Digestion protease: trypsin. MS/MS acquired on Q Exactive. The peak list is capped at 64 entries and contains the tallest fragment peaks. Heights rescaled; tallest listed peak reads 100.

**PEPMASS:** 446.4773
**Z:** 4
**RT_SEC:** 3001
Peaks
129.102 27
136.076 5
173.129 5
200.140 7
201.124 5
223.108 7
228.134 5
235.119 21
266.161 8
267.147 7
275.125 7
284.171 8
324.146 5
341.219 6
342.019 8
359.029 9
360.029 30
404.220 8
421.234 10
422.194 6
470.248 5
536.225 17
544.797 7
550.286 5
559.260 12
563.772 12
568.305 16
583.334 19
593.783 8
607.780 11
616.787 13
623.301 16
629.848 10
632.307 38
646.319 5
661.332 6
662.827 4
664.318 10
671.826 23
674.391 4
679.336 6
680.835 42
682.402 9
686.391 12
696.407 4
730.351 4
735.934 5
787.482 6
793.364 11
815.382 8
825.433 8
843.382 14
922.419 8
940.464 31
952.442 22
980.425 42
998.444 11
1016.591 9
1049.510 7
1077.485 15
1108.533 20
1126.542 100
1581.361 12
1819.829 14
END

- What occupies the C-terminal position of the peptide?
  Lysine, symbol K.

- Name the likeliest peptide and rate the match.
  * FFKPHWDEKFHHK: 99%

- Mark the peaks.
  y1-H2O (129.102), int. PH (235.119), y2-H2O (266.161), a2 (267.147), int. HH (275.125), y2 (284.171), int. HW (324.146), y6-H2O^2 (404.220), y3 (421.234), int. FHH (422.194), int. PHWD (536.225), y4-H2O (550.286), y8^2 (563.772), y4 (568.305), y9-H2O^2 (623.301), y9^2 (632.307), y10-H2O^2 (671.826), y10^2 (680.835), y5 (696.407), int. PHWDEK (793.364), y6 (825.433), y7 (940.464), y8-H2O (1108.533), y8 (1126.542)

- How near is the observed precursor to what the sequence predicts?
  +0.6 ppm, based on a calculated m/z of 446.4770.

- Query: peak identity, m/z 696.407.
  Ion y5 is the peak at m/z 696.407: the last 5 residues (KFHHK), charge 1+.